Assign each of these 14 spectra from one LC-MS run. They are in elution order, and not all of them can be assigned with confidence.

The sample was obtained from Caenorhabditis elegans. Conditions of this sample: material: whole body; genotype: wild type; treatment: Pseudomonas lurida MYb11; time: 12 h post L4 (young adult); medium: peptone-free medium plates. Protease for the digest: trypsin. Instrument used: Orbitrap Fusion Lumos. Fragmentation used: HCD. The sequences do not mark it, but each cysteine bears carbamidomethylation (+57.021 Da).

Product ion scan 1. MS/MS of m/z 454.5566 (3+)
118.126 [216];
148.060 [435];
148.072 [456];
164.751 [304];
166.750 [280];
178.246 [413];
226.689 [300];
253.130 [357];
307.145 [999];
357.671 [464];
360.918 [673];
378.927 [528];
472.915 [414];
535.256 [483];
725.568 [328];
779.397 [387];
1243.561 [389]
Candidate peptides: {"KVM(ox)HSDIVECK": 0.90}
Elemental formula: C56H96N16O19S2
Share of listed intensity explained: 26%
Matched peaks:
y2: 307.15
b6++: 357.67
y4: 535.26

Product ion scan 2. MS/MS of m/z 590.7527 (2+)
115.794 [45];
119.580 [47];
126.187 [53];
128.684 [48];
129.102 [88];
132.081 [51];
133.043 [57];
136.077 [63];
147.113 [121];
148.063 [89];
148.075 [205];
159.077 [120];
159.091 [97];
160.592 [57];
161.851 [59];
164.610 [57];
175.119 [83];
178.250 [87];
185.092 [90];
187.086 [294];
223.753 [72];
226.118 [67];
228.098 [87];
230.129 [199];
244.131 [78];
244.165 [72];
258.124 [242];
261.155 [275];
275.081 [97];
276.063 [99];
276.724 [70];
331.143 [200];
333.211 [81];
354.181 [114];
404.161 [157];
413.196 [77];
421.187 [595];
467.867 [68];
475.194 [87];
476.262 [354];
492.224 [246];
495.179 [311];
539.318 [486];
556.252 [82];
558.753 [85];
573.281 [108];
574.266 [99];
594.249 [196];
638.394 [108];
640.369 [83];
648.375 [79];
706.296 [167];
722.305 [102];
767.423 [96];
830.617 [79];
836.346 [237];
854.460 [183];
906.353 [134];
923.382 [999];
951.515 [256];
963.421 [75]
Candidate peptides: {"AWSNQVCCR": 0.99}
Elemental formula: C47H73N17O15S2
Share of listed intensity explained: 29%
Matched peaks:
immonium C(cam): 133.04
immonium W: 159.09
y1: 175.12
a2: 230.13
b2: 258.12
y3: 495.18
y4: 594.25
y5: 722.31
y6: 836.35
y7-NH3: 906.35
y7: 923.38

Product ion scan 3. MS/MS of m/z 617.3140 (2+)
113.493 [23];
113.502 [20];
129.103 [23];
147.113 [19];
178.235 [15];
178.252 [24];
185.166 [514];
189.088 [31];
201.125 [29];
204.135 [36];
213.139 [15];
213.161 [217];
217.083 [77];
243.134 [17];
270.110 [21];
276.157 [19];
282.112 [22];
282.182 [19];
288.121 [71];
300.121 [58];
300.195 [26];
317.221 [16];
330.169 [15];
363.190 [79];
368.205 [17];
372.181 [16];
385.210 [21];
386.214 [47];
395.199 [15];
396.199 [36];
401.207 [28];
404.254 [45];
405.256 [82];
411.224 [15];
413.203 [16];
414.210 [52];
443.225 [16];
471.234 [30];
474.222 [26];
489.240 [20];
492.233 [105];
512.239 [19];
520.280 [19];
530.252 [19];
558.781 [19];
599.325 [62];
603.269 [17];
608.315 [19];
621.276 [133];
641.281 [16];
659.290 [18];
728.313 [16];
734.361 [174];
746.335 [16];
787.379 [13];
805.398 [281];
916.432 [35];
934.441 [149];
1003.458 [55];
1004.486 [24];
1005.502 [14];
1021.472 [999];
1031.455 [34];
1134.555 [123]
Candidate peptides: {"VLSEALEESEK": 0.99}
Elemental formula: C52H88N12O22
Share of listed intensity explained: 79%
Matched peaks:
y1-H2O: 129.10
y1: 147.11
a2: 185.17
internal SE-CO: 189.09
internal LS: 201.13
b2: 213.16
internal SE: 217.08
internal LE: 243.13
internal SEA-H2O: 270.11
y2: 276.16
b3-H2O: 282.18
internal SEA: 288.12
b3: 300.20
internal LSE: 330.17
y3: 363.19
internal LEE: 372.18
internal LSEA: 401.21
b4-H2O: 411.22
y4-H2O: 474.22
y4: 492.23
y10-H2O++: 558.78
y5-H2O: 603.27
precursor-H2O++: 608.32
y5: 621.28
y6: 734.36
y7: 805.40
y8-H2O: 916.43
y8: 934.44
y9-H2O: 1003.46
y9: 1021.47
y10: 1134.56

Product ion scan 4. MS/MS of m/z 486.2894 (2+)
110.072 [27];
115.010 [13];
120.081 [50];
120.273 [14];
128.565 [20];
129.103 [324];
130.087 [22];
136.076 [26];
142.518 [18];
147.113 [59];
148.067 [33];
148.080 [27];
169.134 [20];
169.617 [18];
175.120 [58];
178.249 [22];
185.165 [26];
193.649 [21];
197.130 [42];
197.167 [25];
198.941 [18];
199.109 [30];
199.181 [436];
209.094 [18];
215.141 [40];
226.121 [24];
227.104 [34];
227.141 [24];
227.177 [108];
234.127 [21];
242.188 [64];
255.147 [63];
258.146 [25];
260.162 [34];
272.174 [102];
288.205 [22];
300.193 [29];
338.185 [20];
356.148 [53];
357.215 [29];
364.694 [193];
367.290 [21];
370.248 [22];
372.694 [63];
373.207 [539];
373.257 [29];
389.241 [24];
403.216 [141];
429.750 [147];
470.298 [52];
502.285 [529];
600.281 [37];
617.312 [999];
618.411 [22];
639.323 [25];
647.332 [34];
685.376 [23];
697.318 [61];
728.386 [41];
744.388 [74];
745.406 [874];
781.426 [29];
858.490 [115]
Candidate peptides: {"LLKDVMPR": 0.99}
Elemental formula: C43H78N12O11S
Share of listed intensity explained: 74%
Matched peaks:
y1: 175.12
a2: 199.18
b4-NH3++: 227.14
b2: 227.18
internal LK: 242.19
y2-NH3: 255.15
y2: 272.17
internal LKD: 357.22
y6-NH3++: 364.69
y6++: 373.21
y3: 403.22
y7++: 429.75
b4: 470.30
y4: 502.29
y5-NH3: 600.28
y5: 617.31
y6-NH3: 728.39
y6: 745.41
y7: 858.49

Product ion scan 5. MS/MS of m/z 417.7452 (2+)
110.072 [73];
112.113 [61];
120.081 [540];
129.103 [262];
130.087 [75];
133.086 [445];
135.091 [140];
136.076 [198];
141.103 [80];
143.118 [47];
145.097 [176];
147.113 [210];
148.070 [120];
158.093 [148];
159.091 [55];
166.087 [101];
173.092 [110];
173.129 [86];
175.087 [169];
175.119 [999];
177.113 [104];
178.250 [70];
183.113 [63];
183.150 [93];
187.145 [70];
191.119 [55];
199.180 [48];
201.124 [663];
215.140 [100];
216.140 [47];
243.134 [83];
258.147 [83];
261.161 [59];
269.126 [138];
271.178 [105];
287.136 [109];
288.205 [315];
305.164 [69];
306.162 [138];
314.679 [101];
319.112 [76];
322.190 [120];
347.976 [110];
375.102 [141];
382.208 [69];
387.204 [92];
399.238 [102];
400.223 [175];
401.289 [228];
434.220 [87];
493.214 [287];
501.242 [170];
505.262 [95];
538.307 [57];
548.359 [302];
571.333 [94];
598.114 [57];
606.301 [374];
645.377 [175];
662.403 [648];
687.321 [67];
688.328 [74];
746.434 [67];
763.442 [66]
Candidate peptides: {"ATNFLLR": 0.99}
Elemental formula: C38H63N11O10
Share of listed intensity explained: 39%
Matched peaks:
immonium F: 120.08
a2: 145.10
y1-NH3: 158.09
b2: 173.09
y1: 175.12
b3-H2O: 269.13
y2-NH3: 271.18
b3: 287.14
y2: 288.21
y3: 401.29
y4: 548.36
y5-NH3: 645.38
y5: 662.40
y6: 763.44

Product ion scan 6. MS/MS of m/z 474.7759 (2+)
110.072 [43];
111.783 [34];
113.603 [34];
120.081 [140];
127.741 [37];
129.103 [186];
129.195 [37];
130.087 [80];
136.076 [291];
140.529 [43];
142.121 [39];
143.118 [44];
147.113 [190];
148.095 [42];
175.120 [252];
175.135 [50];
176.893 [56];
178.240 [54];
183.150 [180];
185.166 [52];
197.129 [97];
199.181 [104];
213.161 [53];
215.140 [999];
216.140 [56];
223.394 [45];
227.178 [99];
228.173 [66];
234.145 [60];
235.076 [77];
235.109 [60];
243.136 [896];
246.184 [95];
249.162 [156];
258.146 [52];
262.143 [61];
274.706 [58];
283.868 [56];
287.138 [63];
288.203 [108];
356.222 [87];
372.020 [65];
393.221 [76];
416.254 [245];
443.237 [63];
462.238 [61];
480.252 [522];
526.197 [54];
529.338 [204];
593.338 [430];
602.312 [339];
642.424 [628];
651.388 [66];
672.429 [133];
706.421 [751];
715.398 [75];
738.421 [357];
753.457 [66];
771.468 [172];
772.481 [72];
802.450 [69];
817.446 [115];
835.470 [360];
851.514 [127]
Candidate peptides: {"LELLSM(ox)VK": 0.99}
Elemental formula: C42H77N9O13S
Share of listed intensity explained: 63%
Matched peaks:
y1-H2O: 129.10
y1-NH3: 130.09
y1: 147.11
internal LL-CO: 199.18
a2: 215.14
internal LL: 227.18
y2-H2O: 228.17
internal SM(ox): 235.08
b2: 243.14
y2: 246.18
b3: 356.22
y3: 393.22
y4-CH4SO: 416.25
y4-H2O: 462.24
y4: 480.25
y5-CH4SO: 529.34
y5: 593.34
y6-CH4SO: 642.42
y6: 706.42
y7-CH4SO: 771.47
b7: 802.45
y7-H2O: 817.45
y7: 835.47

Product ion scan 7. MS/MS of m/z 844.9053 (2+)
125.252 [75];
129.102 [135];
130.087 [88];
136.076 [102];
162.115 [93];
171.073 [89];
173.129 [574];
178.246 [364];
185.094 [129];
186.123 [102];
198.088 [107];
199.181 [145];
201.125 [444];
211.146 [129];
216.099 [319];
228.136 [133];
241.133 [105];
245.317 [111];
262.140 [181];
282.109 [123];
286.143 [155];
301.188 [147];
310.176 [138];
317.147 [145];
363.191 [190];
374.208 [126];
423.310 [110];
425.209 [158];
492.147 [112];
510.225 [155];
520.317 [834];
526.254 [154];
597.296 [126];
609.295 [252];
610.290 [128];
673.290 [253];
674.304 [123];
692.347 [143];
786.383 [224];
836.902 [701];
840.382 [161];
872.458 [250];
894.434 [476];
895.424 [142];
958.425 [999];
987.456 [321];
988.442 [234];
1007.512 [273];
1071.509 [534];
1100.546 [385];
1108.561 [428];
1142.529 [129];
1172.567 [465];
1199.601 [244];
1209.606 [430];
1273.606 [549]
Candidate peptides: {"SLSQTTLGDIYM(ox)TDK": 0.99}
Elemental formula: C71H117N17O28S
Share of listed intensity explained: 47%
Matched peaks:
y1-H2O: 129.10
y1-NH3: 130.09
immonium Y: 136.08
a2: 173.13
b2: 201.13
y2: 262.14
internal LGD: 286.14
internal SQT: 317.15
y3: 363.19
y4: 510.23
y5-CH4SO: 609.30
y5: 673.29
y6: 786.38
y8: 958.43
y9-CH4SO: 1007.51
y9: 1071.51
y10-CH4SO: 1108.56
y10: 1172.57
y11-CH4SO: 1209.61
y11: 1273.61

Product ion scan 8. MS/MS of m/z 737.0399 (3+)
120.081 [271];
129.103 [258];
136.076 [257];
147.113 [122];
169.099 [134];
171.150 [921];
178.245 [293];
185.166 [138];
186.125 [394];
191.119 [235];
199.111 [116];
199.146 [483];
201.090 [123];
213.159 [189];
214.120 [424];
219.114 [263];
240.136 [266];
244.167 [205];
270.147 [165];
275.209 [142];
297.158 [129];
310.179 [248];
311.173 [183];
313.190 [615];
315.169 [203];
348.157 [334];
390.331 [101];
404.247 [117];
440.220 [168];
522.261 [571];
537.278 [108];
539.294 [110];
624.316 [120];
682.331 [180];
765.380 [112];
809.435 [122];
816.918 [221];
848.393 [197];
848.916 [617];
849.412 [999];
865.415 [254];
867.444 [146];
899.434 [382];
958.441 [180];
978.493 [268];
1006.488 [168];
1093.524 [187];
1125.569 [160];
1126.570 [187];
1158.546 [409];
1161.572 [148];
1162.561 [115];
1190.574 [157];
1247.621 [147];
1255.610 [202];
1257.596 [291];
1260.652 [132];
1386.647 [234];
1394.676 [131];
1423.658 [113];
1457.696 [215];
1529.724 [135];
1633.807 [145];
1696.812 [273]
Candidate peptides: {"VVNVTPAAAEVSLM(ox)EYDEKK": 0.99}
Elemental formula: C96H157N23O34S
Share of listed intensity explained: 53%
Matched peaks:
y1-H2O: 129.10
immonium Y: 136.08
y1: 147.11
a2: 171.15
b2: 199.15
internal AAA: 214.12
internal PAA: 240.14
internal TPA: 270.15
y2: 275.21
internal NVT-H2O: 297.16
internal PAAA: 311.17
b3: 313.19
internal NVT: 315.17
internal SLM(ox): 348.16
y3: 404.25
y5: 682.33
y15++: 848.92
y15++ iso1: 849.41
y16++: 899.43
y9: 1158.55
y10: 1257.60
y11: 1386.65
y12: 1457.70
y15: 1696.81

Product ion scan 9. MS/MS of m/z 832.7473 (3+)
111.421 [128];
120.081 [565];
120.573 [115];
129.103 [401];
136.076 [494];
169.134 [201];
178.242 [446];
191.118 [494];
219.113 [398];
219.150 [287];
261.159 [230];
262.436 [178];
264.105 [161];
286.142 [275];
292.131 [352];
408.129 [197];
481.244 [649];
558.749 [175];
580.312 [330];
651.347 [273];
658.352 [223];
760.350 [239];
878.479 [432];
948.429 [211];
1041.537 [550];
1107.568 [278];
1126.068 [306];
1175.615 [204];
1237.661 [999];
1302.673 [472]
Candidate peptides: {"FAYQTM(ox)MEIKPVYGGLAVGYNK": 0.50, "FAYQTMM(ox)EIKPVYGGLAVGYNK": 0.35}
Same sequence; the site is what is uncertain.
Matched peaks for the leading candidate:
immonium F: 120.08
y1-H2O: 129.10
immonium Y: 136.08
a2: 191.12
b2: 219.11
y2: 261.16
internal YQ: 292.13
internal M(ox)ME: 408.13
y4: 481.24
y5: 580.31
y6: 651.35
y9: 878.48
y10: 1041.54
y12: 1237.66

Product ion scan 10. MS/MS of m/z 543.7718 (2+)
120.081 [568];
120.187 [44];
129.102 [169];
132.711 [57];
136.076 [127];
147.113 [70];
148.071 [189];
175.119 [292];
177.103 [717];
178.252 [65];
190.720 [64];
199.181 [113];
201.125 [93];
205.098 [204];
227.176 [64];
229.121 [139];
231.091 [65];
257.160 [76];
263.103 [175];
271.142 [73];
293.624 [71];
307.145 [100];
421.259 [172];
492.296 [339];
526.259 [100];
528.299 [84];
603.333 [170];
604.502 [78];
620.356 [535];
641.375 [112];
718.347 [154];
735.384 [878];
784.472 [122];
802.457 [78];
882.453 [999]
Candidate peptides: {"GFFDQAFVR": 0.99}
Elemental formula: C52H71N13O13
Share of listed intensity explained: 70%
Matched peaks:
immonium F: 120.08
y1: 175.12
a2: 177.10
b2: 205.10
y2-NH3: 257.16
internal FD: 263.10
y3: 421.26
y4: 492.30
y5-NH3: 603.33
y5: 620.36
y6: 735.38
y7: 882.45

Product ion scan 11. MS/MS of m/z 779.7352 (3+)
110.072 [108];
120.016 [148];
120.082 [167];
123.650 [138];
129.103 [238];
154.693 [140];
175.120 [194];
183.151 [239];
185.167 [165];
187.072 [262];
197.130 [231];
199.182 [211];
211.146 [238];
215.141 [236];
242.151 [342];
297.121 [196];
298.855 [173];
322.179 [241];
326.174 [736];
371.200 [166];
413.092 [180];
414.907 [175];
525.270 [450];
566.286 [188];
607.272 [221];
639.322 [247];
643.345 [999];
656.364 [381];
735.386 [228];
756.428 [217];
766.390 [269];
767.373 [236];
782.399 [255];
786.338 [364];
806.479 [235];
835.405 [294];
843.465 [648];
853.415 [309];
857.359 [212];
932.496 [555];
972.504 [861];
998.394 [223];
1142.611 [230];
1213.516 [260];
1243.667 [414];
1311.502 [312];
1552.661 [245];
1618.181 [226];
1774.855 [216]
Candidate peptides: {"VTHDIAESLQTGIESLPEIER": 0.90}
Elemental formula: C100H165N27O37
Share of listed intensity explained: 37%
Matched peaks:
immonium H: 110.07
y1: 175.12
y5++: 322.18
b5: 566.29
y5: 643.35
y6: 756.43
b7: 766.39
b15-H2O++: 782.40
b8-H2O: 835.41
y7: 843.47
b8: 853.42
y8: 972.50
y10: 1142.61
y11: 1243.67

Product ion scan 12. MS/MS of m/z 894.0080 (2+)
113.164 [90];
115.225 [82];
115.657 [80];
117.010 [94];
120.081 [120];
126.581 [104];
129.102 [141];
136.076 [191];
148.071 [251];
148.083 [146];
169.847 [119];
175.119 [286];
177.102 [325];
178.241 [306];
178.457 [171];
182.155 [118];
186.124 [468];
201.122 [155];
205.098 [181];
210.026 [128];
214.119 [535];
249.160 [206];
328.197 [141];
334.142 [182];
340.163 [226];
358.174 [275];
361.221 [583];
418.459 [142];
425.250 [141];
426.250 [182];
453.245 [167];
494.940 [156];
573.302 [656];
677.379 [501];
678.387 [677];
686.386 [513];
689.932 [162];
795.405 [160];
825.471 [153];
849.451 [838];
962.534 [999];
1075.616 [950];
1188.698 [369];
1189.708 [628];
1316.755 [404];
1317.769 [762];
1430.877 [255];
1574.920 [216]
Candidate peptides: {"NVGSIQLLIYLPDSVR": 0.99}
Elemental formula: C81H135N21O24
Share of listed intensity explained: 52%
Matched peaks:
immonium Y: 136.08
y1: 175.12
a2: 186.12
internal SI: 201.12
b2: 214.12
b4-H2O: 340.16
b4: 358.17
y3: 361.22
b5-H2O: 453.25
y5: 573.30
y6: 686.39
y7: 849.45
y8: 962.53
y9: 1075.62
y10: 1188.70
y11: 1316.76

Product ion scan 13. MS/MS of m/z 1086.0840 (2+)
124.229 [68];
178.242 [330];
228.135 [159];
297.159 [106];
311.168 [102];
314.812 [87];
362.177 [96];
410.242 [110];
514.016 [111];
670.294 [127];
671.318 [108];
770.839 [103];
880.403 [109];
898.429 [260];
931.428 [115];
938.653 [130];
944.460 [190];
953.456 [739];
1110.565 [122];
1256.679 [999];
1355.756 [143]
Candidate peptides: {"GGINLTM(ox)LVPQSELDLDLVK": 0.60, "other": 0.40}
Matched peaks:
b3: 228.14
internal LTM(ox): 362.18
y11: 1256.68
y12: 1355.76

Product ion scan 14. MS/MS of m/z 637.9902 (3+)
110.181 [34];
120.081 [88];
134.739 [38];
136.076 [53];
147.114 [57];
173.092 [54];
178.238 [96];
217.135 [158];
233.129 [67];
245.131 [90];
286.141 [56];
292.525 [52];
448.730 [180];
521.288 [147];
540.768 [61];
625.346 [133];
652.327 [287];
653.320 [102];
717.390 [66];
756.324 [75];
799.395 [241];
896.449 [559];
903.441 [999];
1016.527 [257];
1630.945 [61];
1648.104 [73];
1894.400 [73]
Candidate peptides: {"(pyro)-QFRPLYDIPFMFQAR": 0.90}
Elemental formula: C92H130N22O21S
Share of listed intensity explained: 77%
Matched peaks:
immonium F: 120.08
immonium Y: 136.08
internal PF-CO: 217.14
internal PF: 245.13
y7++: 448.73
y4: 521.29
b5: 625.35
y5: 652.33
y6: 799.40
y7: 896.45
b7: 903.44
b8: 1016.53